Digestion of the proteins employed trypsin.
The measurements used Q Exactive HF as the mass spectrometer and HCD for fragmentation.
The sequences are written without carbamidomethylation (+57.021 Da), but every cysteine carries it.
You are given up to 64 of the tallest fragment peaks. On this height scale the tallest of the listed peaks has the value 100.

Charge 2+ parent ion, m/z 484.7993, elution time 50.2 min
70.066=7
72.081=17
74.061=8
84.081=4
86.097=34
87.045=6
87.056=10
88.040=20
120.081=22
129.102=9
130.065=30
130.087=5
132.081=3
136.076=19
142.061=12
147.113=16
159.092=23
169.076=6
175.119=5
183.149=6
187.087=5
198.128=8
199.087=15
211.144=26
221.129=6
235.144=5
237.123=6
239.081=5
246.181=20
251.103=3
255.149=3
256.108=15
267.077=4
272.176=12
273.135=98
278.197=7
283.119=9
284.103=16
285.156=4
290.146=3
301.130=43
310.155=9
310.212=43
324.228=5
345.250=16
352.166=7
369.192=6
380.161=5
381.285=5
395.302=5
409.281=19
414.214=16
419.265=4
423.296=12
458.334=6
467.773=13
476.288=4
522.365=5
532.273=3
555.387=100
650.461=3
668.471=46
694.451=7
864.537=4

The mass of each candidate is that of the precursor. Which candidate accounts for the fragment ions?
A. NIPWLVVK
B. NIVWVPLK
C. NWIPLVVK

C - NWIPLVVK. Matched b and y fragment ions: 4 for A, 1 for B and 9 for C.

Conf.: secure, 99%
Fragment annotation: [(70.066, "Imm-P"), (72.081, "Imm-V"), (84.081, "Imm-K-NH3"), (86.097, "Imm-L/I"), (87.056, "a1"), (129.102, "y1-H2O"), (130.087, "y1-NH3"), (147.113, "y1"), (159.092, "Imm-W"), (183.149, "internal IP-CO"), (211.144, "internal IP"), (246.181, "y2"), (273.135, "a2"), (278.197, "y5++"), (283.119, "b2-H2O"), (284.103, "b2-NH3"), (301.130, "b2"), (310.212, "internal PLV"), (324.228, "internal IPL"), (345.250, "y3"), (409.281, "internal PLVV"), (414.214, "b3"), (419.265, "y7-NH3++"), (423.296, "internal IPLV"), (458.334, "y4"), (476.288, "p-NH3++"), (555.387, "y5"), (668.471, "y6")]